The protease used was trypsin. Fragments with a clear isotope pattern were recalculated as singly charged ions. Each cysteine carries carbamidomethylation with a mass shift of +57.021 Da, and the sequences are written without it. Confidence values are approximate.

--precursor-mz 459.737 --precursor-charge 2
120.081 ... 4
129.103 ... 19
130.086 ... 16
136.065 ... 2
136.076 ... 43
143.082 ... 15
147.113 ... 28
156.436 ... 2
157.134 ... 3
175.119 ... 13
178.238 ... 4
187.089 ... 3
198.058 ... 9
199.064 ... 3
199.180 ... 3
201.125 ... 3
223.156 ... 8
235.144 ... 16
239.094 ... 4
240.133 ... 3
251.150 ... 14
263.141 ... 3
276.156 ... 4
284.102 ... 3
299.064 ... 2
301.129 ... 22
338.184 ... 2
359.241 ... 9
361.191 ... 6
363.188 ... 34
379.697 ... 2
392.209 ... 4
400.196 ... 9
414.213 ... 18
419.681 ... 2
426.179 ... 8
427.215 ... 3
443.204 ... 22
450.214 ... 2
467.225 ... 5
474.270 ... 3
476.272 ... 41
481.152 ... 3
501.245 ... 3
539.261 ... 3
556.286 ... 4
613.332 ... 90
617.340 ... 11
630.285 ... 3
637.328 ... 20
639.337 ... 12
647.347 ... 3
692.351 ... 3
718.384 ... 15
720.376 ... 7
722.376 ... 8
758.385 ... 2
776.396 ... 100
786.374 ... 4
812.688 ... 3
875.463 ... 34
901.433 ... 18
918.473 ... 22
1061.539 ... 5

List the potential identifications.
(+43.01)-VYHISEK [probable, 85%]

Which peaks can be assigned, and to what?
y1-H2O = 129.10, y1-NH3 = 130.09, immonium Y = 136.08, b1 = 143.08, y1 = 147.11, int. IS = 201.13, int. HI-CO = 223.16, int. HI = 251.15, y2 = 276.16, int. YH = 301.13, int. HIS = 338.18, y3 = 363.19, y6-H2O^2 = 379.70, int. YHI = 414.21, b3 = 443.20, int. HISE = 467.23, y4 = 476.27, int. YHIS = 501.25, b4 = 556.29, y5 = 613.33, y6-H2O = 758.39, y6 = 776.40, precursor = 918.47

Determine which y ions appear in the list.
y1, y2, y3, y4, y5 and y6.